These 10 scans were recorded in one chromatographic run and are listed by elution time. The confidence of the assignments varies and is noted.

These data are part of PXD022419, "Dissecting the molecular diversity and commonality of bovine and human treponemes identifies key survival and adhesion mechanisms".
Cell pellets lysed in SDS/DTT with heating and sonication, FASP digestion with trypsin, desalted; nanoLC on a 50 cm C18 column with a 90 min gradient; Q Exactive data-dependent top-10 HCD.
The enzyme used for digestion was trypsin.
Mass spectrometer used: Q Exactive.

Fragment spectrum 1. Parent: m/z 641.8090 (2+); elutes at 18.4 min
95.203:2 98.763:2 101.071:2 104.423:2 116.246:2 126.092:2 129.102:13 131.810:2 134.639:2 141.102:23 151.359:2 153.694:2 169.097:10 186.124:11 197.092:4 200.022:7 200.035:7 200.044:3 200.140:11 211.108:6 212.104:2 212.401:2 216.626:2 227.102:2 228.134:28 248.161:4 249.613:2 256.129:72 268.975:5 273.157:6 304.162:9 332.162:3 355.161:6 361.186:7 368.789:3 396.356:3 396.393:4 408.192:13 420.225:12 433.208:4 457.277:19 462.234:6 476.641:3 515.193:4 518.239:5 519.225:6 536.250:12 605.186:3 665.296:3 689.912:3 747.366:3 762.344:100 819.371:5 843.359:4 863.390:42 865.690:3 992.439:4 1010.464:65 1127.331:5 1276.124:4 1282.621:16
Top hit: SK(+57.02)FTPEQC(+57.02)TK
Reliability: 65%
Other possibilities: (+57.02)-SKFTPEQC(+57.02)TK - 10%
Annotated peaks under the best match:
y6 762.344
b2-NH3 256.129
y8 1010.464
y7 863.390
y3 408.192
y1-H2O 129.102
y4 536.250
b3 420.225
y4-NH3 519.225
int PEQ 355.161
b2 273.157
b8^2+ 518.239
int PEQC(+57.02) 515.193
y2 248.161
y5 665.296
b6 747.366
int PE 227.102
Q immonium 101.071

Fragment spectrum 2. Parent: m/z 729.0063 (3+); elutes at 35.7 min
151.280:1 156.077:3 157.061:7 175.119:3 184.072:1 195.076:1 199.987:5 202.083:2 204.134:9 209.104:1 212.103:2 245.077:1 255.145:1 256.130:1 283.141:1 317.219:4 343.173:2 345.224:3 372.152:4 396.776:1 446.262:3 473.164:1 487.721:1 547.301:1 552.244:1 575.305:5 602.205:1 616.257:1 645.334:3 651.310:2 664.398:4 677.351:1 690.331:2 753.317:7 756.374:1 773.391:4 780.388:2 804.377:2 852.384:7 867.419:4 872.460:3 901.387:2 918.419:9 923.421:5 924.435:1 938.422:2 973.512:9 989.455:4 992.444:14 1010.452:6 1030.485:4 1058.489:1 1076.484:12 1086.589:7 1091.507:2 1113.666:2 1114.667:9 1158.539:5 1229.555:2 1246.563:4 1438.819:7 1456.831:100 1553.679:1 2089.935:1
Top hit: (+57.02)-GSDEVAHVASVSANNDEEIGK
Reliability: 75%
Annotated peaks:
b10-H2O 992.444
y10 1076.484
y8 918.419
y2 204.134
b8 852.384
b7 753.317
b10 1010.452
y5 575.305
b9 923.421
y9 989.455
y3 317.219
y4 446.262
b11-H2O 1091.507
b2 202.083
y7 804.377
y8-NH3 901.387
y6 690.331
b6 616.257
int NNDE 473.164
b2-H2O 184.072

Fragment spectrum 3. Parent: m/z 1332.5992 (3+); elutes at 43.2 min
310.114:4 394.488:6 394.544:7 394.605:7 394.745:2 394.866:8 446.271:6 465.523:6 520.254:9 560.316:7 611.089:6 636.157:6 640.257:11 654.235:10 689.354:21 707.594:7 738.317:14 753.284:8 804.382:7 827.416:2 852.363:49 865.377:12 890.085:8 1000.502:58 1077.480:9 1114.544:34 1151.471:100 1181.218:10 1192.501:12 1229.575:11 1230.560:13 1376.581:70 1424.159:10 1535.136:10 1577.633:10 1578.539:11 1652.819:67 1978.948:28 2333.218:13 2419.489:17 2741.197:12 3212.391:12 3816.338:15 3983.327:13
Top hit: HGN(+0.98)GGSNINPSDPGAPNTPDDPNDPVNIDNPVDENGNKK at M+2
Reliability: 90%
Annotated peaks:
b12 1151.471
b15 1376.581
y15 1652.819
y9 1000.502
b9 852.363
y10 1114.544
y18 1978.948
y6 689.354
b8 738.317
int PNTPDD 640.257
y11 1229.575
int PDDPND 654.235
y7 804.382
y5 560.316
y4 446.271
b3 310.114

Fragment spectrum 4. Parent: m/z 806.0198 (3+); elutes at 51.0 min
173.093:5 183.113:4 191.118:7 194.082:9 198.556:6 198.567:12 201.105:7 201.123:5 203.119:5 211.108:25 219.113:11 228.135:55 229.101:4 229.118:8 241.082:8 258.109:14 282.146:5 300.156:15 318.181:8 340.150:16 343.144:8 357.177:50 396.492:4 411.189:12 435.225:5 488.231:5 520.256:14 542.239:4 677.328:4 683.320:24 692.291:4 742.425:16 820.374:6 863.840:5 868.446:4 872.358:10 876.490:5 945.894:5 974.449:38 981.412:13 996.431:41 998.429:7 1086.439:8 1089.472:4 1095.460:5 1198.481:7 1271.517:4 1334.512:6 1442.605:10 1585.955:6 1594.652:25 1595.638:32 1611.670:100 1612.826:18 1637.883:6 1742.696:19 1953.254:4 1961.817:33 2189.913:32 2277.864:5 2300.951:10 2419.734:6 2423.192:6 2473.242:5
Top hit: VQEVAFMPMNASDGPHYGANMK and a sodium ion in place of a proton (+21.982 Da), position not fixed by the fragments
Reliability: 40%
Annotated peaks:
y15 1611.670
b2 228.135
b3 357.177
y9 974.449
b2-NH3 211.108
y15-NH3 1594.652
y6 683.320
y16 1742.696
b3-NH3 340.150
int EVA 300.156
int QE 258.109
y5 520.256
int AF 219.113
b13 1442.605
int EV 229.118
y20-NH3^2+ 1086.439
int VAF 318.181
int PMN 343.144
int MP-CO 201.105
int AF-CO 191.118
y11 1198.481
y7 820.374
int EV-CO 201.123
int EVA-H2O 282.146
int MP 229.101
y13^2+ 692.291

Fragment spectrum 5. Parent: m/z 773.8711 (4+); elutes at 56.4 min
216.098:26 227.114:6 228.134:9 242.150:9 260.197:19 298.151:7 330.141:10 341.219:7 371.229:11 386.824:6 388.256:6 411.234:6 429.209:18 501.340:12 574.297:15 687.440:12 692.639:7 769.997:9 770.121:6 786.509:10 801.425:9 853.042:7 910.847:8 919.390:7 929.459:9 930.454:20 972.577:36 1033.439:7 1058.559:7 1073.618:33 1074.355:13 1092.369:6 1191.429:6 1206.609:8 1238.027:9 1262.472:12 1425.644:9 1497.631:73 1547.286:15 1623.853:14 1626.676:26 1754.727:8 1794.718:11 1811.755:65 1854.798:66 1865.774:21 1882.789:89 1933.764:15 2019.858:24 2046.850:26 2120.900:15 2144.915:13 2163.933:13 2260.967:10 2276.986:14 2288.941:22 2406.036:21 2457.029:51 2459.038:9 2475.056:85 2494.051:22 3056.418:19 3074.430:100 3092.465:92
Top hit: NTNVLLGAQNMSTDEQGAHTGEVSVLQLK with a calcium ion in place of two protons (+37.947 Da); the site is not settled
Reliability: 90%
Annotated peaks:
precursor 3092.465
b18 1882.789
b24-H2O 2475.056
b14 1497.631
a18 1854.798
b17 1811.755
y9 972.577
y10 1073.618
b2 216.098
b15 1626.676
b19 2019.858
b22-H2O 2288.941
b18-NH3 1865.774
b23 2406.036
y2 260.197
b4 429.209
b20 2120.900
y6 687.440
y4 501.340
y3-NH3 371.229
b17-NH3 1794.718
y7 786.509
b3 330.141
b24-H2O^2+ 1238.027
int LQ 242.150
b16 1754.727
int VLQ 341.219
y3 388.256

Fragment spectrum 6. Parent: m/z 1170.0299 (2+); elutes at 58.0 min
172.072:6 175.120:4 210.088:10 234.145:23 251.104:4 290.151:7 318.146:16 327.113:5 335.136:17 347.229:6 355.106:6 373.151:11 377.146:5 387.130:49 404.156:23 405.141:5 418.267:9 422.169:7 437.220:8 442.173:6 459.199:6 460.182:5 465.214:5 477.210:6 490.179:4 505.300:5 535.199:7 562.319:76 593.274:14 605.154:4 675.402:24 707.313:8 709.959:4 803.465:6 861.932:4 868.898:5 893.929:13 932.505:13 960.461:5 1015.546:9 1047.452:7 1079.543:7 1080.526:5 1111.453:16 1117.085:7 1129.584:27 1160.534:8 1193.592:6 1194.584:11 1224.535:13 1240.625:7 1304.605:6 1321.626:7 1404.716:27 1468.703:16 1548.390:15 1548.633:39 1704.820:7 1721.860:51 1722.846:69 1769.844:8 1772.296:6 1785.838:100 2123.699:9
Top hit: GNYSMPGYFQNM(+15.99)EQIGSALSK at M+1
Reliability: 99%
Annotated peaks:
y16 1785.838
y6 562.319
y16-CH4SO 1721.860
y13-CH4SO 1404.716
y11-CH4SO 1129.584
y7 675.402
y2 234.145
b4-H2O 404.156
b3 335.136
y13 1468.703
int PGY 318.146
int PGYFQ 593.274
y9 932.505
y10-CH4SO 1015.546
y4 418.267
precursor-H2O^2+ 1160.534
int PGYFQN 707.313
b5-H2O 535.199
b4 422.169
y10 1079.543
y12 1321.626
b2 172.072
y3 347.229
y12-NH3 1304.605
y11 1193.592
y8 803.465
int PGYF 465.214
y5 505.300
b4-NH3 405.141
int YS 251.104

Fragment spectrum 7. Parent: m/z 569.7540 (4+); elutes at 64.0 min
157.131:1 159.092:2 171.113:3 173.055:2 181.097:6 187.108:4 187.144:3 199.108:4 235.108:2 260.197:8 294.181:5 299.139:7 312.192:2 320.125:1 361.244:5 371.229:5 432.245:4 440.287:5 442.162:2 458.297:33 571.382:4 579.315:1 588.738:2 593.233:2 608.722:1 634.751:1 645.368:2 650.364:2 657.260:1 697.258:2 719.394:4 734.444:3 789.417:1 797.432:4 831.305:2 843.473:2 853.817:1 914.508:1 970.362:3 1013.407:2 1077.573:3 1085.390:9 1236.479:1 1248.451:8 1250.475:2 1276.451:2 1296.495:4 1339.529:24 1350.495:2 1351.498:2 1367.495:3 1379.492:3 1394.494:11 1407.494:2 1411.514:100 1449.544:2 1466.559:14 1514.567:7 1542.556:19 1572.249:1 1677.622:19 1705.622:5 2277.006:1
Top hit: YYDVVTC(+57.02)QTQDMYLPTLK plus a calcium ion in place of two protons (+37.947 Da), site not determined
Reliability: 40%
Annotated peaks:
b11 1411.514
y4 458.297
b12 1542.556
a13 1677.622
b11-NH3 1394.494
y2 260.197
a12 1514.567
a2 299.139
int PT-H2O 181.097
int LPT-H2O 294.181
y4-H2O 440.287
y3 361.244
b13 1705.622
b10 1296.495
int PT 199.108
y5 571.382
y6 734.444
int PT-CO 171.113
int LPT 312.192

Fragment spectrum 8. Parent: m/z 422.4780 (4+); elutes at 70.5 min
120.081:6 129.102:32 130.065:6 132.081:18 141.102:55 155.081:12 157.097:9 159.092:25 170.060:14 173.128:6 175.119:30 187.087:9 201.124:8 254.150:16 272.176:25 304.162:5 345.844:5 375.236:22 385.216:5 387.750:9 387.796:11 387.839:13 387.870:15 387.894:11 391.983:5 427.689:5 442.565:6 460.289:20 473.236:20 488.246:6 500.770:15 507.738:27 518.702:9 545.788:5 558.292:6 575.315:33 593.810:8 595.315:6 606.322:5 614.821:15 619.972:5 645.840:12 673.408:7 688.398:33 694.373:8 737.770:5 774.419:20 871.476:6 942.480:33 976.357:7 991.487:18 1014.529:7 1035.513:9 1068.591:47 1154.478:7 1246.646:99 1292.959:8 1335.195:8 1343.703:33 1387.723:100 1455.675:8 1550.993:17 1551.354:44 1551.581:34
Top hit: unidentified

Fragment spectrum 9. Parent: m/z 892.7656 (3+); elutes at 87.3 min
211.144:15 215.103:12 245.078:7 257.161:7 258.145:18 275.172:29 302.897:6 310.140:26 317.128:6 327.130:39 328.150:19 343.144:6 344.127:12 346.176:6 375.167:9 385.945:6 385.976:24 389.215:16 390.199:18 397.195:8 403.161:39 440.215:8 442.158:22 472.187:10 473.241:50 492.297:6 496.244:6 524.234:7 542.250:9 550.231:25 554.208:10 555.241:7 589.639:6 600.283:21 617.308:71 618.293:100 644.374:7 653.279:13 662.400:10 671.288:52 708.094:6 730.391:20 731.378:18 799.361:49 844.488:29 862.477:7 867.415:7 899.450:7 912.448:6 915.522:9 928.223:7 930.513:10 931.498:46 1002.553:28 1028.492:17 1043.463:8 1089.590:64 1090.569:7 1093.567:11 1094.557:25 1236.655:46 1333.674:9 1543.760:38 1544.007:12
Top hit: VDEPTEPLFDPNDLYSLLPMN(+0.98)QK
Reliability: 80%
Annotated peaks:
y5 618.293
b6 671.288
int PLFD 473.241
y8 931.498
int DPN 327.130
y2 275.172
int EPT-H2O 310.140
y9 1094.557
int DPND 442.158
int EPT 328.150
y2-NH3 258.145
y3 390.199
y6 731.378
b9 1028.492
b6-H2O 653.279
int PMN(+0.98) 344.127
b2 215.103
int PMN(+0.98)Q 472.187
b5 542.250
int PNDL 440.215
b5-H2O 524.234
y2-H2O 257.161

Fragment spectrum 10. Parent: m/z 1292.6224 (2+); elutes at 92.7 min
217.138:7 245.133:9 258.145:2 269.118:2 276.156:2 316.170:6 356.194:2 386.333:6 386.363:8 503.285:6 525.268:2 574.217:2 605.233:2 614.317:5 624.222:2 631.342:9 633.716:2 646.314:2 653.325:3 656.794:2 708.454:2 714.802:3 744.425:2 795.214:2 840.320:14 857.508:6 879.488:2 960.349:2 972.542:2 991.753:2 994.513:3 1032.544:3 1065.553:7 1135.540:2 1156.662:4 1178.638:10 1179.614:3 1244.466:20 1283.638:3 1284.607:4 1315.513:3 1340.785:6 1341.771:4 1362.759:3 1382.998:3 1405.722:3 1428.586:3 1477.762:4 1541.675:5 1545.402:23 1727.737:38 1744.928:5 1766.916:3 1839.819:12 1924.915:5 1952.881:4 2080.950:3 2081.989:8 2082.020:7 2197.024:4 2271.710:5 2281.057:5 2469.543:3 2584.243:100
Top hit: IMAADSNDSTTDAILADIIQNLEK, carrying a sodium ion in place of a proton (+21.982 Da) at an undetermined site
Reliability: 90%
Annotated peaks:
precursor 2584.243
b17 1727.737
b12 1244.466
b2 245.133
y5 631.342
b20 2081.989
a2 217.138
y4 503.285
y12 1340.785
y7 857.508
b3 316.170
y5-NH3 614.317
b15 1541.675
y10 1156.662
y16 1766.916
b14 1428.586
b13 1315.513
precursor-H2O^2+ 1283.638
y2 276.156
y8 972.542
y6 744.425
int IQN 356.194
y2-H2O 258.145